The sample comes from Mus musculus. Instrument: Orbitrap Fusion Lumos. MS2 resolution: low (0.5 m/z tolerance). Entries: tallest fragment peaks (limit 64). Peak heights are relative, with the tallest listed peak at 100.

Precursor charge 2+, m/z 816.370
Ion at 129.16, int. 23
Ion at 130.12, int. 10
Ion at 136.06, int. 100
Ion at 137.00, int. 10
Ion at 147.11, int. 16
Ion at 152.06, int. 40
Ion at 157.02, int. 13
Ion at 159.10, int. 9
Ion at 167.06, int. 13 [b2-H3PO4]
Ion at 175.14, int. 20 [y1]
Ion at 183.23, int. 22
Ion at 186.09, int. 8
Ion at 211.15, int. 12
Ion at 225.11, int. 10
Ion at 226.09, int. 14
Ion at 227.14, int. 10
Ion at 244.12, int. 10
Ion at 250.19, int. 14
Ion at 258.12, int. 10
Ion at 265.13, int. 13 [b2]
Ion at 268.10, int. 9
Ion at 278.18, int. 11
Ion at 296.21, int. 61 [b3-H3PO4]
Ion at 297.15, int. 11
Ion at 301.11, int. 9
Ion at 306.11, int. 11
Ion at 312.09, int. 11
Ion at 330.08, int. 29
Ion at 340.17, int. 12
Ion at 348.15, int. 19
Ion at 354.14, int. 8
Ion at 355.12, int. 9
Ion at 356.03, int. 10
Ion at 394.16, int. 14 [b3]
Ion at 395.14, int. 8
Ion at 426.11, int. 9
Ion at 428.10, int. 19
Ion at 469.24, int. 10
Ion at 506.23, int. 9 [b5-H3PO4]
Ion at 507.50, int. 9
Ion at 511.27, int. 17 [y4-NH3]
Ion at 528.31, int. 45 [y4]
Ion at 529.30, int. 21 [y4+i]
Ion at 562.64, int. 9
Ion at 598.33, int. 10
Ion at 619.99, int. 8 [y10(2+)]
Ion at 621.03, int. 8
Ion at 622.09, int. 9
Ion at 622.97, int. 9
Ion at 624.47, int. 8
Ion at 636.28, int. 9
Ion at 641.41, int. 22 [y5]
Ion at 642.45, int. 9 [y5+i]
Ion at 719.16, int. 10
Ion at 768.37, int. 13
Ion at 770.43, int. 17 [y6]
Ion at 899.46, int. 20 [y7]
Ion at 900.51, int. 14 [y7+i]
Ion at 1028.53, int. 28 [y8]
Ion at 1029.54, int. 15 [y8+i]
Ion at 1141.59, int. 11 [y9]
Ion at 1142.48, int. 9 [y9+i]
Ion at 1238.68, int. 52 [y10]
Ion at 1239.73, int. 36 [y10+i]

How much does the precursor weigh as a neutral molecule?
1630.725 Da, which is the difference m/z − 1.00728 multiplied by 2.

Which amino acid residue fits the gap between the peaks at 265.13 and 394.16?
A gap of 129.03 fits glutamate (E), residue mass 129.04.

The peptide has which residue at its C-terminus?
Arginine, R.

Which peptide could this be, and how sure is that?
S(ph)PEPLEEELPQQR
Conf.: almost certain
Other possibilities: n/a

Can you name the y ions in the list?
y1, y4, y5, y6, y7, y8, y9 and y10.

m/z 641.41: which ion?
The ion y5 accounts for m/z 641.41: the last 5 residues (LPQQR), charge 1+.